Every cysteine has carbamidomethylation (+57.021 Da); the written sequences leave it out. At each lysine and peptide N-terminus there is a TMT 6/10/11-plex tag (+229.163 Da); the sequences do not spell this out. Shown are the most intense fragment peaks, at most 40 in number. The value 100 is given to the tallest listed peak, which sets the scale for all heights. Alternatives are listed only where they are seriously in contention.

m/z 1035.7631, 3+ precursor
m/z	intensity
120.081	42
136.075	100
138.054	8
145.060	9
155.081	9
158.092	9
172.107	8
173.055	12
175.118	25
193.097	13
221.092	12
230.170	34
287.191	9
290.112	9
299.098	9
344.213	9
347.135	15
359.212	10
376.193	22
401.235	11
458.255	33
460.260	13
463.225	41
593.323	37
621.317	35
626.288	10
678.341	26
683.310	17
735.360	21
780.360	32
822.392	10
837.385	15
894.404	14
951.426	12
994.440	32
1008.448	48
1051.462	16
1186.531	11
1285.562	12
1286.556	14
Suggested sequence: GGGGYGGSGDGYN[Deamidated]GFGN[Deamidated]DGGYGGGGPGYSGGSR (confidence 0.50); else GGGGYGGSGDGYN[Deamidated]GFGNDGGYGGGGPGYSGGSR isolated at M+1 (confidence 0.35); else GGGGYGGSGDGYNGFGN[Deamidated]DGGYGGGGPGYSGGSR isolated at M+1 (confidence 0.05)
Fragment matches (best match): 120.08 Imm-F, 136.08 Imm-Y, 145.06 int. GS, 155.08 int. GP, 158.09 y1-NH3, 173.06 int. GD, 175.12 y1, 193.10 int. GY-CO, 221.09 int. GY, 230.17 cleaved tag, 287.19 b1, 344.21 b2, 376.19 y4, 401.24 b3, 458.26 b4, 463.23 y5, 593.32 a5, 621.32 b5, 626.29 y6, 678.34 b6, 683.31 y7, 735.36 b7, 780.36 y8, 822.39 b8, 837.39 y9, 894.40 y10, 951.43 y11, 994.44 b10, 1008.45 y12, 1051.46 b11, 1285.56 y15, 1286.56 y15 iso1

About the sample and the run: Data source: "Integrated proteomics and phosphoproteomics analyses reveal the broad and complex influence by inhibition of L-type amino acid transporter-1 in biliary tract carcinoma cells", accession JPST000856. Sample organism: Homo sapiens. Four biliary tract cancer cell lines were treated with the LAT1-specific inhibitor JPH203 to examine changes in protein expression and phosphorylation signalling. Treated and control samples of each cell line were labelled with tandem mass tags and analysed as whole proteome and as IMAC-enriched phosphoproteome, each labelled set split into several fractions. Sample conditions: strain: KKU-213; material: biliary tract cancer cells; extract: whole proteome. Digestion enzyme: trypsin. Acquired on Q Exactive.